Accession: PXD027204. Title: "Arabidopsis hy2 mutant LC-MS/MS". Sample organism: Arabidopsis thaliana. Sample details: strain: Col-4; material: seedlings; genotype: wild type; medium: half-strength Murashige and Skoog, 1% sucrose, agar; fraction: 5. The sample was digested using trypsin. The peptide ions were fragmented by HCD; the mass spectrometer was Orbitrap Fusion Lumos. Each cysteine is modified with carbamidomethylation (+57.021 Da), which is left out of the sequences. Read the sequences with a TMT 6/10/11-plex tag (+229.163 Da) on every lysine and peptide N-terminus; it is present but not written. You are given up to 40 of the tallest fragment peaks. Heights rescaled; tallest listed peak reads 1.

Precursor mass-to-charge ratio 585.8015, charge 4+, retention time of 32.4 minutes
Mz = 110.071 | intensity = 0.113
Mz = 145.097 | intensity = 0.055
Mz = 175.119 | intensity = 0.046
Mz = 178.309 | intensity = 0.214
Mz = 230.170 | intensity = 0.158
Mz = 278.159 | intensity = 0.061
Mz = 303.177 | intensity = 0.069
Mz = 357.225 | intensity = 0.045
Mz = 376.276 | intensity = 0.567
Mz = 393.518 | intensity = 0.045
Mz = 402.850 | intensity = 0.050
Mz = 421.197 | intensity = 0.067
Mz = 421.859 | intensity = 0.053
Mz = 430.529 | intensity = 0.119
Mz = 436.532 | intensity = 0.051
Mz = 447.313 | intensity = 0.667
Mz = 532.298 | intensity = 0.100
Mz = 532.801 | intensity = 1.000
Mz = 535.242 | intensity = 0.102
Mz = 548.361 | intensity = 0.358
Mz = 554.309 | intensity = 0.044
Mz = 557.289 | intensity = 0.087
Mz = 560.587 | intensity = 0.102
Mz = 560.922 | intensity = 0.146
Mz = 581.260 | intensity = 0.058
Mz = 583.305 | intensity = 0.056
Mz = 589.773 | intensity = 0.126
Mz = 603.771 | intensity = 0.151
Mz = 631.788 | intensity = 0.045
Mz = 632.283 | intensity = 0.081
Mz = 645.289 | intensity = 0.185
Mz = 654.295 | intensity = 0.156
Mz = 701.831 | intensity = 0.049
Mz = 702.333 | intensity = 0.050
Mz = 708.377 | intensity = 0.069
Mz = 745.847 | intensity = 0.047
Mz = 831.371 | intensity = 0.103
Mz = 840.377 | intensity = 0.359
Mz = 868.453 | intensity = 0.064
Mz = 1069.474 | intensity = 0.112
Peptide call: ESHEENNHTISGDLTAK
How sure: very strong, 99%
Alternatives: none
PTMs: only the fixed ones
Molecular formula: C92[13C]8H160N26[15N]2O36
Calculated mass: 2339.1759 Da
Intensity explained: 61%
Backbone bonds with an ion: 9 of 16
Neutral mass: 2339.177 Da
Residues the ladder does not order: E1-H3, I10-D13
Fragment annotation:
| m/z | ion |
|---|---|
| 376.276 | y1 |
| 447.313 | y2 |
| 548.361 | y3 |
| 583.305 | b3 |
| 421.197 | b5(2+) |
| 1069.474 | b7 |
| 535.242 | b7(2+) |
| 603.771 | b8(2+) |
| 402.850 | b8(3+) |
| 654.295 | b9(2+) |
| 436.532 | b9(3+) |
| 840.377 | b13(2+) |
| 560.587 | b13(3+) |
| 645.289 | b9-H2O(2+) |
| 701.831 | b10-H2O(2+) |
| 745.847 | b11-NH3(2+) |
| 831.371 | b13-H2O(2+) |
| 110.071 | imm. H |
| 230.170 | tag ion |
| 560.922 | b13(3+) iso1 |
| 702.333 | b10-H2O(2+) iso1 |